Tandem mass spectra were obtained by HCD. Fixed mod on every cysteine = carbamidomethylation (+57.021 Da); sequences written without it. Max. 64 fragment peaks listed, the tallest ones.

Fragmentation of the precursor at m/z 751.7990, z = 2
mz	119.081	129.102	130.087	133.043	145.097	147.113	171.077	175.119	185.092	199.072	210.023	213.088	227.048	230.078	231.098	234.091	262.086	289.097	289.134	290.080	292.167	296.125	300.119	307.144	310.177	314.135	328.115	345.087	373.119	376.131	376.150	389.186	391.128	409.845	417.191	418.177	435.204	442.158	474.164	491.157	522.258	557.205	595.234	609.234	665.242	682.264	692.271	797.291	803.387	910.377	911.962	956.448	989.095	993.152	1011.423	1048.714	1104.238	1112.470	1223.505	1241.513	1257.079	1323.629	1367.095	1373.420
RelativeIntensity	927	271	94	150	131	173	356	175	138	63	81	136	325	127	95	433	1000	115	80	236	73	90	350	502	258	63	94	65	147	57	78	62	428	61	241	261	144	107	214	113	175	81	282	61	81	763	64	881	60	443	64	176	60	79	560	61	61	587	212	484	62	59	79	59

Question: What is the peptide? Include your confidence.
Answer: TCETTLDSCQCK (0.99)

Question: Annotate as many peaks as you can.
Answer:
b2	262.086
y6	797.291
y5	682.264
y9	1112.470
y8	1011.423
y2	307.144
y10	1241.513
y7	910.377
a2	234.091
b3	391.128
y4	595.234
y1-H2O	129.102
y3-NH3	418.177
y3-H2O	417.191
int CE	290.080
b4-H2O	474.164
y10-H2O	1223.505
y1	147.113
C(cam) immonium	133.043
b3-H2O	373.119
y3	435.204
int ET-H2O	213.088
int CQ	289.097
int DSCQ	491.157
int ET	231.098
y1-NH3	130.087
y5-NH3	665.242
y2-H2O	289.134
y11-H2O^2	692.271
int SCQ	376.131

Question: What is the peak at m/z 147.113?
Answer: The ion at m/z 147.113 is y1, corresponding to the last residue (K), charge 1+.

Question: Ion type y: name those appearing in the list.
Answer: y1, y2, y3, y4, y5, y6, y7, y8, y9 and y10.